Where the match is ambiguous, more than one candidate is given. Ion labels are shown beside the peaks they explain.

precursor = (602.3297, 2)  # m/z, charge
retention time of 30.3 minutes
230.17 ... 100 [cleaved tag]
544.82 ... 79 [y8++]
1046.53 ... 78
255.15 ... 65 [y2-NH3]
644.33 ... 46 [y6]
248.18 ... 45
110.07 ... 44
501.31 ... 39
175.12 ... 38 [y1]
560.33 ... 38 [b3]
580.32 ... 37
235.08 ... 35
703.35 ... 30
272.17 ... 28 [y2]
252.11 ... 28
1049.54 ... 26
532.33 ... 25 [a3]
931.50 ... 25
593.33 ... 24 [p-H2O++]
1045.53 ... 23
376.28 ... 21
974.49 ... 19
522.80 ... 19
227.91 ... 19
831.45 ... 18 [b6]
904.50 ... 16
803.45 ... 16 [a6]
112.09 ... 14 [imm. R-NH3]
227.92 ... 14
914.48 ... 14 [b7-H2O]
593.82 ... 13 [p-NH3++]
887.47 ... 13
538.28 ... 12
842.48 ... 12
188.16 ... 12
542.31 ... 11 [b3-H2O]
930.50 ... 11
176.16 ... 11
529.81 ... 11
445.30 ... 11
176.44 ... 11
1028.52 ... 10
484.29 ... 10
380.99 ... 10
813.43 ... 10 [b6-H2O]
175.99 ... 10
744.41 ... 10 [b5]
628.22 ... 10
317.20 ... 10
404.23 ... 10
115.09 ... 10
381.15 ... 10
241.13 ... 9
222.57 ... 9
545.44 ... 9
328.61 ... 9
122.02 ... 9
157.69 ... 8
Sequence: DSK[TMT6plex]PSSTPR - near certain
Monoisotopic mass: 1202.6458 Da; Precursor mass error: -0.8 ppm; Explained intensity: 42%; Backbone bonds with an ion: 6 of 8; Source protein: Nucleophosmin (NPM1, P06748); Precursor neutral mass: 1202.645 Da; Residues the ladder does not order: S2-K3, P4-S5

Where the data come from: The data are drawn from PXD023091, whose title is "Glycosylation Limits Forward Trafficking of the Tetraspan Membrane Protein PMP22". Sample source (organism): Homo sapiens. Sample conditions: strain: HEK293; material: cell lysate; treatment: anti-myc co-immunoprecipitation (PMP22 bait); extract: anti-myc immunoprecipitate; method: TMT 6-plex, MudPIT LC-MS/MS. The digesting enzyme was trypsin. The spectra were recorded with HCD fragmentation.